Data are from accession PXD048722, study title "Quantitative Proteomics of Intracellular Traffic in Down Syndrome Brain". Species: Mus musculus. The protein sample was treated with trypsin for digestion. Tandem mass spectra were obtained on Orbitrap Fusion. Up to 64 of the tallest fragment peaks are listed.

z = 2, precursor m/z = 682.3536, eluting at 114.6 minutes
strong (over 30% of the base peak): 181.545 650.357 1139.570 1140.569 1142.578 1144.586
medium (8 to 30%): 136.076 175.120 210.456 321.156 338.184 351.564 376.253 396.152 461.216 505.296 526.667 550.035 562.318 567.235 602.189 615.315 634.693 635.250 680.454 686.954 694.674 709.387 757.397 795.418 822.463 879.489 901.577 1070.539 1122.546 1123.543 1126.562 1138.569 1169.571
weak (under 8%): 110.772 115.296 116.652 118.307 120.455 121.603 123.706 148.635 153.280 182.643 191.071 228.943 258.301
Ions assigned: 136.076 = Y immonium | 175.120 = y(1) | 321.156 = y(2)-NH3 | 338.184 = y(2) | 376.253 = b(1) | 505.296 = b(2) | 562.318 = b(3) | 650.357 = prec-CH4SO++ | 709.387 = b(4) | 795.418 = y(7)-CH4SO | 822.463 = b(5) | 879.489 = b(6)
ID: [TMTpro]-AEGFLGM[Oxidation]YR
Confidence in the match: 0.99
Molecular formula: C55[13C]7H95N13[15N]2O17S
Mass error: -0.0 ppm
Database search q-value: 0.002
From protein: Mitochondrial glutamate carrier 2 (Slc25a18, Q9DB41)
Location: 63-71
Observed mass: 1362.693 Da
Residues whose order the peaks leave open: none